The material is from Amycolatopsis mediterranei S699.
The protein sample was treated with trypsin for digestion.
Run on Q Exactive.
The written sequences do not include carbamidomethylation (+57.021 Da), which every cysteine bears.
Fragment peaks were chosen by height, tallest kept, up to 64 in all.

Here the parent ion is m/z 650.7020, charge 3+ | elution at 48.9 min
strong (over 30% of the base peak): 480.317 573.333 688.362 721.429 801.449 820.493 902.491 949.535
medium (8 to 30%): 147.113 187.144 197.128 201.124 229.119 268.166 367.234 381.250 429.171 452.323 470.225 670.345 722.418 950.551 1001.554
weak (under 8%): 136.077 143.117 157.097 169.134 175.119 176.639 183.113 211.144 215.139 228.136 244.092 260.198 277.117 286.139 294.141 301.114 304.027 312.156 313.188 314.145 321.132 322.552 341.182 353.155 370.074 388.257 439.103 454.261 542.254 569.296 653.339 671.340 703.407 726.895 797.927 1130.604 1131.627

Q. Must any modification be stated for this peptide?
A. The answer is no.

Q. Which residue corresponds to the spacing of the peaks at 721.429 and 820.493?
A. The gap equals 99.064 and corresponds to valine (V), which has a residue mass of 99.068.

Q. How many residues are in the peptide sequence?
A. Residue count: 19.

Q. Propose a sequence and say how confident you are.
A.
- LPVAVPSGVEVTIDGQQIK: 99%

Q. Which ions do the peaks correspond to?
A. 147.11 y(1), 157.10 internal GV, 169.13 internal PV-CO, 183.11 internal VT-H2O, 187.14 internal TI-CO, 197.13 internal PV, 201.12 internal VT, 211.14 b(2), 215.14 internal TI, 229.12 internal VE, 260.20 y(2), 268.17 internal PVA, 286.14 internal GVE, 301.11 internal DGQ, 314.15 internal GQQ, 341.18 internal VPSG, 367.23 internal PVAV, 381.25 b(4), 388.26 y(3), 429.17 internal DGQQ, 452.32 a(5), 470.23 internal PSGVE, 480.32 b(5), 569.30 internal PSGVEV, 573.33 y(5), 670.35 y(6)-H2O, 671.34 y(6)-NH3, 688.36 y(6), 703.41 b(8)-H2O, 721.43 b(8), 726.90 y(14)-H2O 2+, 801.45 y(7), 820.49 b(9), 902.49 y(8), 949.54 b(10), 1001.55 y(9), 1130.60 y(10), 1131.63 b(12)-H2O